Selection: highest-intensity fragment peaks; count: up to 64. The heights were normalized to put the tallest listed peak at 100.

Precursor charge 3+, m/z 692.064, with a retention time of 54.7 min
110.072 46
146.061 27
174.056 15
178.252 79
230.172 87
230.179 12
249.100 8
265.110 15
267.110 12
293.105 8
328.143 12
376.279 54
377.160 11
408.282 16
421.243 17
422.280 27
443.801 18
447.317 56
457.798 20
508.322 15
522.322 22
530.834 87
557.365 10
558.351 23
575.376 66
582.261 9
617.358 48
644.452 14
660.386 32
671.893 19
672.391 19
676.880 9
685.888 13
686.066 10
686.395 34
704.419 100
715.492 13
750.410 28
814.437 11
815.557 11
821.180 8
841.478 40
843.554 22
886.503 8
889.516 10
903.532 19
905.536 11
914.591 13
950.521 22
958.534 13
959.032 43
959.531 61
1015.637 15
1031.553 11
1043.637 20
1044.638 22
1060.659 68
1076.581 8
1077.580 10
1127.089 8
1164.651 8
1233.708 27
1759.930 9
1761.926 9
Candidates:
- (+229.16)-GK(+229.16)AQAEW(+3.99)HEQAK(+229.16) 0.90
Explained intensity: 57%
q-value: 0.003
Protein match: Major membrane immunogen, membrane-anchored lipoprotein (Dhaf_1503, B8FP30)
Species: Desulfitobacterium hafniense
Precursor neutral mass: 2073.170 Da
Order not fixed by the main ion series: G1-K2
Peak annotations:
110.072 46 imm(H)
146.061 27 ?
174.056 15 ?
178.252 79 ?
230.172 87 whole tag
230.179 12 ?
249.100 8 internal HE-18
265.110 15 ?
267.110 12 internal HE
293.105 8 ?
328.143 12 internal W(+3.99)H
376.279 54 y1
377.160 11 ?
408.282 16 ?
421.243 17 y5^2
422.280 27 b4^2
443.801 18 ?
447.317 56 y2
457.798 20 b5^2
508.322 15 ?
522.322 22 b6^2
530.834 87 ?
557.365 10 y3-18
558.351 23 y3-17
575.376 66 y3
582.261 9 ?
617.358 48 b7^2
644.452 14 b2
660.386 32 ?
671.893 19 ?
672.391 19 ?
676.880 9 b8-18^2
685.888 13 b8^2
686.066 10 parent-18^3
686.395 34 parent-17^3
704.419 100 y4
715.492 13 b3
750.410 28 b9^2
814.437 11 b10^2
815.557 11 a4
821.180 8 ?
841.478 40 y5
843.554 22 b4
886.503 8 ?
889.516 10 ?
903.532 19 ?
905.536 11 ?
914.591 13 b5
950.521 22 ?
958.534 13 ?
959.032 43 ?
959.531 61 ?
1015.637 15 a6
1031.553 11 y6
1043.637 20 b6
1044.638 22 b6+i
1060.659 68 ?
1076.581 8 ?
1077.580 10 ?
1127.089 8 ?
1164.651 8 ?
1233.708 27 b7
1759.930 9 ?
1761.926 9 ?

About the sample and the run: The sample was prepared from Desulfitobacterium hafniense DCB-2. Recorded for this sample: strain: DCB-2; material: cells; extract: OFF-Gel peptide fraction; fraction: 09. Cleavage enzyme: trypsin. Instrument and fragmentation method: Orbitrap Fusion Lumos, HCD.